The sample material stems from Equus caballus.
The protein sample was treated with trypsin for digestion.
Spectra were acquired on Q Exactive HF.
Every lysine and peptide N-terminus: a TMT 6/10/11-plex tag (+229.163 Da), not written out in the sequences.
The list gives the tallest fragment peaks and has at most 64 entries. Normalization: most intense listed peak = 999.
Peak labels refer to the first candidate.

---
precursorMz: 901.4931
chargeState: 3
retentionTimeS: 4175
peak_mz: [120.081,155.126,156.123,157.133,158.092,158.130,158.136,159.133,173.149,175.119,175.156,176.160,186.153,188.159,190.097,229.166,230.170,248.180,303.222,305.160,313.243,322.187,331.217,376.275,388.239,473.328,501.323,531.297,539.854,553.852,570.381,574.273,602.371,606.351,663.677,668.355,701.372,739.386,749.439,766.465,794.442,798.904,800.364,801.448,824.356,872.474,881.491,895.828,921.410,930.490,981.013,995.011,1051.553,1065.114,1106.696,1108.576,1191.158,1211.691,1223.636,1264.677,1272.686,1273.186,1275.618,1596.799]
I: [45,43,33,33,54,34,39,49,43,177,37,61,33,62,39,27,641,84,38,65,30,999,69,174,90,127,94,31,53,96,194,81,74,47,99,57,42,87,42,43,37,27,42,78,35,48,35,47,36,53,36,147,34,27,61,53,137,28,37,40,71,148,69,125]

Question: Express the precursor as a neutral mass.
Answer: M = (m/z − 1.00728) × 3 = 2701.457 Da.

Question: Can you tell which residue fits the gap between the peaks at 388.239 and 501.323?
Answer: The peaks are 113.084 apart, matching leucine or isoleucine (L/I) with residue mass 113.084.

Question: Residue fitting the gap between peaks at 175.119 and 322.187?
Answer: With a residue mass of 147.068, phenylalanine (F) matches the gap of 147.068.

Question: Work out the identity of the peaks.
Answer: 175.119: y1 +R; 322.187: y2 +F; 574.273: y4 +HD; 1223.636: y7 +YKE; 1596.799: y10 +PFE; 798.904: y10 2+; 331.217: b1 +T; 388.239: b2 +G; 501.323: b3 +I; 602.371: b4 +T; 749.439: b5 +F; 1106.696: b6 +K; 553.852: b6 2+; 1065.114: b12 2+; 1191.158: b14 2+ +HD; 158.092: y1-NH3; 305.160: y2-NH3; 303.222: a1; 473.328: a3; 895.828: precursor-NH3 3+; 120.081: immonium F; 230.170: intact tag

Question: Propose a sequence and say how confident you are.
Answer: TGITFKPFEYKEHDFR [firm, 99%]

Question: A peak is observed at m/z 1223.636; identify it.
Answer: The ion y7 accounts for m/z 1223.636: the last 7 residues (YKEHDFR), charge 1+.